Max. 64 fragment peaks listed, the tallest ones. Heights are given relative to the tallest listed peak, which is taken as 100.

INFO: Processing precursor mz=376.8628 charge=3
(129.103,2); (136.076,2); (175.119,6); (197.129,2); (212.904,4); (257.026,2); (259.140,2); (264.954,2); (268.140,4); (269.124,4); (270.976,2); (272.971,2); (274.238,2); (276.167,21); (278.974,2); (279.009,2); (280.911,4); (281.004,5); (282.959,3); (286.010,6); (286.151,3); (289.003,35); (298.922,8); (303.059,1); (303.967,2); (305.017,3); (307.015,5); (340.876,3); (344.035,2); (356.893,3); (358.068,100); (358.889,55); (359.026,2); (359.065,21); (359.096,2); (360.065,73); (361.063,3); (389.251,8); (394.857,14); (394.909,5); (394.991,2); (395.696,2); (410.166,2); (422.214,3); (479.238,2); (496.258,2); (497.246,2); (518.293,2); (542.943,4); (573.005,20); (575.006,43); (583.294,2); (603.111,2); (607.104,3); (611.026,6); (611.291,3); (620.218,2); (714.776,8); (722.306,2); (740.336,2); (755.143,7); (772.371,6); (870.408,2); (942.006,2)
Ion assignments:
m/z 175.119: y1
m/z 259.140: y2-NH3
m/z 268.140: b2-H2O
m/z 269.124: b2-NH3
m/z 276.167: y2
m/z 286.151: b2
m/z 389.251: y3
m/z 479.238: b5-H2O
m/z 497.246: b5
m/z 518.293: y4
m/z 583.294: a6
m/z 611.291: b6
m/z 740.336: b7
Candidate: ERPGGNEITR
P(correct): 90%
Mods: none; Theoretical neutral mass: 1127.5683 Da; Precursor error: -1.6 ppm; Cleavages seen: 6 of 9; Taxon: Homo sapiens; Peptide ends: one end was not made by the enzyme

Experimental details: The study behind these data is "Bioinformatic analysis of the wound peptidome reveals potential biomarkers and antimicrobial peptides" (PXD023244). The sample is from Homo sapiens. Wound fluid mixed with 8 M urea plus RapiGest, 30 kDa cut-off filtration, filtrate peptides analysed by C18 nanoLC-MS/MS on Orbitrap Fusion or Q Exactive HF-X, top-20 data-dependent acquisition, label free. Experimental condition: material: wound fluid; method: Q Exactive HF-X, label free, data-dependent acquisition. Proteolysis was carried out with trypsin.